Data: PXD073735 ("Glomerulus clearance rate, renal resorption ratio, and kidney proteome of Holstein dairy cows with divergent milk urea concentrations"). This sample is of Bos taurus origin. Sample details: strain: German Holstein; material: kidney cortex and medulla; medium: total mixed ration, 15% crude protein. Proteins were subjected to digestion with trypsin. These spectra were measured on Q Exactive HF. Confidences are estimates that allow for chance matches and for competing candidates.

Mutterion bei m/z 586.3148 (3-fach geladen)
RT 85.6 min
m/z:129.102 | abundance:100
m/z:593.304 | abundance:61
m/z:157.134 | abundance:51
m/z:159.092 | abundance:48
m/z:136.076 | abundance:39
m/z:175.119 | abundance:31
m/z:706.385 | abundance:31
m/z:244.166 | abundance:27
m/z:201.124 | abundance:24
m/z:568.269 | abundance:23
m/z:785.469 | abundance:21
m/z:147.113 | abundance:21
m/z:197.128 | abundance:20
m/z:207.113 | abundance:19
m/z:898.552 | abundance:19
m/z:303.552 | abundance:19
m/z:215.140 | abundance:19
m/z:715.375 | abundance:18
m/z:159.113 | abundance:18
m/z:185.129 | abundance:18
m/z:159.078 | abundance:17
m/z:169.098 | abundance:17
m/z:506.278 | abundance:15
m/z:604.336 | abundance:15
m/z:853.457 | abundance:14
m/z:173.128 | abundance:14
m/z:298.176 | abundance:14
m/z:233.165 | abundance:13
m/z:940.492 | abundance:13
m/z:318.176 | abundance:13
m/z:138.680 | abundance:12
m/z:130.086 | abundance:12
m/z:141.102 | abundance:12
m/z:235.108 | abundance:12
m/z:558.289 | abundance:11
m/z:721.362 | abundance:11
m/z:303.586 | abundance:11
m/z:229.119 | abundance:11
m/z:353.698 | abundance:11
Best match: LTTVPASFSFLSSLMR - strong
Modified residues: none
Elemental formula: C80H129N19O23S
Monoisotopic mass: 1755.9229 Da
Mass error: -0.2 ppm
Matched intensity: 26%
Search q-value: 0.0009
From protein: Leucine-rich repeat-containing protein 40 (LRRC40, A0A3Q1MRT9)
Location: 186-201
What each peak is: 593.304 y5, 175.119 y1, 706.385 y6, 197.128 b2-H2O, 215.140 b2, 506.278 y4, 853.457 y7, 298.176 b3-H2O, 940.492 y8, 353.698 y6^2+